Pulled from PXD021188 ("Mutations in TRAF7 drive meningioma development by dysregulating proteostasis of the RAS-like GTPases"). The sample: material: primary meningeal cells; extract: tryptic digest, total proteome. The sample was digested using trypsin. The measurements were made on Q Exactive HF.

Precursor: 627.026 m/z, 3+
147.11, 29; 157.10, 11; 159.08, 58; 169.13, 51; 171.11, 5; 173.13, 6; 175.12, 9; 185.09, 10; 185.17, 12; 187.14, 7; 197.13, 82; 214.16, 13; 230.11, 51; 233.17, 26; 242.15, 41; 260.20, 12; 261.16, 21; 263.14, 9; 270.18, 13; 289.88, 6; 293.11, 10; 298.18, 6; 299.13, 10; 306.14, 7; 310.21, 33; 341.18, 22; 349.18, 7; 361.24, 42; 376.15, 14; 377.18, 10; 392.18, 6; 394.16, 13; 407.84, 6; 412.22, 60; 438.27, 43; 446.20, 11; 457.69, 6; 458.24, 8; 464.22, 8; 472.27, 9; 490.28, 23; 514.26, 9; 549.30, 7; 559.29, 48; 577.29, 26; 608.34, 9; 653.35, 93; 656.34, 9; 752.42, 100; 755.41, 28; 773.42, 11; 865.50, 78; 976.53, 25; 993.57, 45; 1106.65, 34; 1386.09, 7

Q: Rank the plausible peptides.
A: TGAFSIPVIQIVYETLK
Assignment confidence: 99%

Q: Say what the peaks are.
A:
  147.11 y1
  260.20 y2
  361.24 y3
  490.28 y4
  653.35 y5
  752.42 y6
  865.50 y7
  993.57 y8
  1106.65 y9
  159.08 b2
  230.11 b3
  377.18 b4
  464.22 b5
  577.29 b6
  773.42 b8
  472.27 y4-H2O
  976.53 y8-NH3
  446.20 b5-H2O
  559.29 b6-H2O
  656.34 b7-H2O
  755.41 b8-H2O
  349.18 a4
  549.30 a6
  169.13 int PV-CO
  197.13 int PV
  214.16 int IQ-CO
  242.15 int IQ
  263.14 int VY
  293.11 int YE
  298.18 int SIP
  310.21 int IPV
  376.15 int YET-H2O
  394.16 int YET
  438.27 int PVIQ

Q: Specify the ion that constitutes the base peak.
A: mz=752.42; ion=y6; description=the last 6 residues (VYETLK), charge 1+

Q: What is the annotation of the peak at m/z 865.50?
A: The ion y7 accounts for m/z 865.50: the last 7 residues (IVYETLK), charge 1+.

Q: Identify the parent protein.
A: ATP-dependent RNA helicase DDX1 (DDX1, Q92499), residues 53 to 69.

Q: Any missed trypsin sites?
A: Count: 0.